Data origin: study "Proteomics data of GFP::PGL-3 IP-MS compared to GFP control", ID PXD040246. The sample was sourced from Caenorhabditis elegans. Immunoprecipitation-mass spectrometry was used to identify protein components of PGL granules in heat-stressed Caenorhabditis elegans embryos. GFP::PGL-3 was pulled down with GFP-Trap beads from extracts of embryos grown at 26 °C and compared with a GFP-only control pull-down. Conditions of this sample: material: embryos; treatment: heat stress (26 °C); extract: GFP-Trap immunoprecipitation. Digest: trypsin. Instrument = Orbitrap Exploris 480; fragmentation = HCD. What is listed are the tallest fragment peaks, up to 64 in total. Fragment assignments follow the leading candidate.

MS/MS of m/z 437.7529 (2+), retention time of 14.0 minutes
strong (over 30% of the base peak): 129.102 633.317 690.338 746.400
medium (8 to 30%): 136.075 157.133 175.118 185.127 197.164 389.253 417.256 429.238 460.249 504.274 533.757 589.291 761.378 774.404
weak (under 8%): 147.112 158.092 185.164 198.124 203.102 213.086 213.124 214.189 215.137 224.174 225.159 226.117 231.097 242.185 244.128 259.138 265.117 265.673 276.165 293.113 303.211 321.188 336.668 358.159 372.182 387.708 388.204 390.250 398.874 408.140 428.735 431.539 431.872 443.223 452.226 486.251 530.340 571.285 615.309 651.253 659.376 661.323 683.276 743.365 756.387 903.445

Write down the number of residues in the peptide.
A total of 7 residues.

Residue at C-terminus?
It is arginine (R).

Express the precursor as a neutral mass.
The calculation (m/z − 1.00728) × 2 returns 873.491 Da.

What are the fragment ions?
633.317 = y_5, 746.400 = y_6, 429.238 = precursor-NH3^2+, 175.118 = y_1, 389.253 = y_3, 504.274 = y_4, 214.189 = a_2, 242.185 = b_2, 615.309 = y_5-H2O, 225.159 = b_2-NH3, 259.138 = y_2-NH3, 158.092 = y_1-NH3, 358.159 = internal-IED, 276.165 = y_2, 224.174 = b_2-H2O, 244.128 = y_4-NH3^2+, 486.251 = b_4, 215.137 = internal-LT

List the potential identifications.
KIEDLTR
Confidence in the match: high
Other candidates: none found

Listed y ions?
y1, y2, y3, y4, y5 and y6.

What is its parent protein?
Cullin-3 (cul-3, Q17391), residues 291 to 297.

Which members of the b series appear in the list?
b2 and b4.

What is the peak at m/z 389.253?
mz=389.253; ion=y_3; description=the last 3 residues (LTR), charge 1+